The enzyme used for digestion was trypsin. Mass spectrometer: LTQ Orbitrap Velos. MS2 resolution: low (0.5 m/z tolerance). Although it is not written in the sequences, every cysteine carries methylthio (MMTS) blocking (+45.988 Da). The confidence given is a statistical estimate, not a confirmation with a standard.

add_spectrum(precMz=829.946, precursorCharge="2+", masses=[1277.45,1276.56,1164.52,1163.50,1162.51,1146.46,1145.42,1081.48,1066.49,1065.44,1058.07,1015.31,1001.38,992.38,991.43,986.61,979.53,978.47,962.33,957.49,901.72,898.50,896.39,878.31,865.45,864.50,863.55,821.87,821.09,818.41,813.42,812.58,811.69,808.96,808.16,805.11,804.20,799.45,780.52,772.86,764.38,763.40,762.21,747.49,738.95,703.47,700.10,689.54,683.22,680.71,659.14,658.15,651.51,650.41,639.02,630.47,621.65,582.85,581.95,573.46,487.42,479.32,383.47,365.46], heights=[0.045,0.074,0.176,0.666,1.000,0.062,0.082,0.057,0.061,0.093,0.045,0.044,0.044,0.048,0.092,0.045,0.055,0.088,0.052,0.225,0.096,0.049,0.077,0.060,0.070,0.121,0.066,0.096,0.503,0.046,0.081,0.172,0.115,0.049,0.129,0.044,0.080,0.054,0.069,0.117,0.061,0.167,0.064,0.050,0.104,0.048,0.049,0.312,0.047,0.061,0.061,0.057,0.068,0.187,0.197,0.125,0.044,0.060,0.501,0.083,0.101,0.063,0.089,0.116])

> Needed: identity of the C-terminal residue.
Residue: arginine (R).

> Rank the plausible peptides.
[-17.0265]-QAVTNPSNTLYAIKR
Confidence: 99%
Close rivals: none close

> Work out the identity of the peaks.
479.32 b(5)-H2O; 487.42 y(4); 581.95 y(10) 2+; 639.02 y(11) 2+; 650.41 y(5); 651.51 y(5) iso1; 689.54 y(12) 2+; 738.95 y(13) 2+; 763.40 y(6); 764.38 y(6) iso1; 821.09 precursor-H2O 2+; 864.50 y(7); 865.45 y(7) iso1; 878.31 b(9)-H2O; 896.39 b(9); 978.47 y(8); 979.53 y(8) iso1; 991.43 b(10)-H2O; 1065.44 y(9); 1066.49 y(9) iso1; 1162.51 y(10); 1163.50 y(10) iso1; 1276.56 y(11); 1277.45 y(11) iso1